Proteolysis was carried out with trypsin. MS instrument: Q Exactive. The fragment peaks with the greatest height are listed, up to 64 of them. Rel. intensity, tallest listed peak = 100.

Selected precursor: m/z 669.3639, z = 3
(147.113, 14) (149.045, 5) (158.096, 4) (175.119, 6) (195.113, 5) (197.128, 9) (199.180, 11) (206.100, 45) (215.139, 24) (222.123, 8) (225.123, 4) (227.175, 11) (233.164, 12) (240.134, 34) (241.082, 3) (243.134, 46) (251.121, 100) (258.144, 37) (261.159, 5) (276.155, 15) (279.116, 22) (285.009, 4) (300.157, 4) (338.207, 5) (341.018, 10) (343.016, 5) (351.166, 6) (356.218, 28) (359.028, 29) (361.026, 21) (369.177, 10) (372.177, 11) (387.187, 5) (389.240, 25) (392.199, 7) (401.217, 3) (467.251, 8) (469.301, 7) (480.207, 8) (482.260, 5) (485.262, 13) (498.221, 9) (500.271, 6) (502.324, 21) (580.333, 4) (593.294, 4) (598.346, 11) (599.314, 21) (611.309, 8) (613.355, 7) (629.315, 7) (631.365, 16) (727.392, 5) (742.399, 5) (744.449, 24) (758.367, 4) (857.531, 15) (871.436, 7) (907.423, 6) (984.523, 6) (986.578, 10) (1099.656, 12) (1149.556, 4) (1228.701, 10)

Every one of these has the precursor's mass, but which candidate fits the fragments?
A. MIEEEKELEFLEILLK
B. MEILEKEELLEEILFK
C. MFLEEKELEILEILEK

Choose C, MFLEEKELEILEILEK. Count of matched b and y ions: 1 for A, 1 for B and 14 for C.

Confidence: 99%
Labelled peaks:
a2	251.121
int LE	243.134
y2-H2O	258.144
int LEI	356.218
y3	389.240
y6	744.449
int LE-CO	215.139
b2	279.116
y4	502.324
y5	631.365
y2	276.155
y7	857.531
y1	147.113
int ELEI	485.262
int FL-CO	233.164
y9	1099.656
int LEE	372.177
int IL	227.175
int IL-CO	199.180
int EEK-H2O	369.177
y8	986.578
y10	1228.701
int LEIL	469.301
y5-H2O	613.355
b3	392.199
int LEEK	500.271
b7	907.423
int LEI-H2O	338.207
int EEK	387.187
int FL	261.159
int LE-H2O	225.123
b9	1149.556